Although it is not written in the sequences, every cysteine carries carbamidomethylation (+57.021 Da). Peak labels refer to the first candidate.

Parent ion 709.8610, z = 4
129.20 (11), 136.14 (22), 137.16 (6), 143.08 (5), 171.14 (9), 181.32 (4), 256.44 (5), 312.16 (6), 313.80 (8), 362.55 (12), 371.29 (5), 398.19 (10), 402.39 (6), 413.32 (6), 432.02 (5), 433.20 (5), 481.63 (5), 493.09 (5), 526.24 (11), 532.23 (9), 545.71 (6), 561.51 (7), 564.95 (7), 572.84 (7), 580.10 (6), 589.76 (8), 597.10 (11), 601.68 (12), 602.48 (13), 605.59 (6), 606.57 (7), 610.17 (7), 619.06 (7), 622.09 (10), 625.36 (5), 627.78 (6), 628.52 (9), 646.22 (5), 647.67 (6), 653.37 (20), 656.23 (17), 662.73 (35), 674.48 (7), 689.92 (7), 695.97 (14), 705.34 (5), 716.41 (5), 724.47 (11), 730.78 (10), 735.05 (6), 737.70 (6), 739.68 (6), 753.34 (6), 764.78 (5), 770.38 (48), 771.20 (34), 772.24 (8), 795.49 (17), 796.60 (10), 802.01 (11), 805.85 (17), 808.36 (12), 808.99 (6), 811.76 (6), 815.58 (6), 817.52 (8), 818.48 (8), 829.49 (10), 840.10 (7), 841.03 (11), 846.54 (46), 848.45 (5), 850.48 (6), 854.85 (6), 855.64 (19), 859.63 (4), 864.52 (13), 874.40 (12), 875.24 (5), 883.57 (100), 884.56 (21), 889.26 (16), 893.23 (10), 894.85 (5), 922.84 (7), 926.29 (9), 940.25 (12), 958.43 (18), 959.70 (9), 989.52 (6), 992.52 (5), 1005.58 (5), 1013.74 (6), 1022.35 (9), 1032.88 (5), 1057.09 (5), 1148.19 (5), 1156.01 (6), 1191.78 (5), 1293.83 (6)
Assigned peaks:
- a1, 129.20
- Imm-Y, 136.14
- b7 2+, 398.19
- b5, 653.37
- b6, 724.47
- b7, 795.49
- b7 isotope, 796.60
- y13 2+, 805.85
- y6, 864.52
- y15 2+, 883.57
- y16 2+, 940.25
- b8, 958.43
- y7, 992.52
- y18 2+, 1057.09
- y10, 1293.83
Rank 1: [Carbamyl]-LRPDQAAYIGVSQTGPFKPEHYRY
Confidence: low
Neutral mass: 2835.415 Da

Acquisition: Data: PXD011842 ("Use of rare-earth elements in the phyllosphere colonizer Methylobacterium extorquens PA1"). The sample comes from Methylorubrum extorquens PA1. Conditions of this sample: strain: PA1; material: bacterial cells. Protein cleavage by trypsin. Data were collected with HCD fragmentation on Orbitrap Fusion. Expect fragment mass errors of up to 0.5 m/z.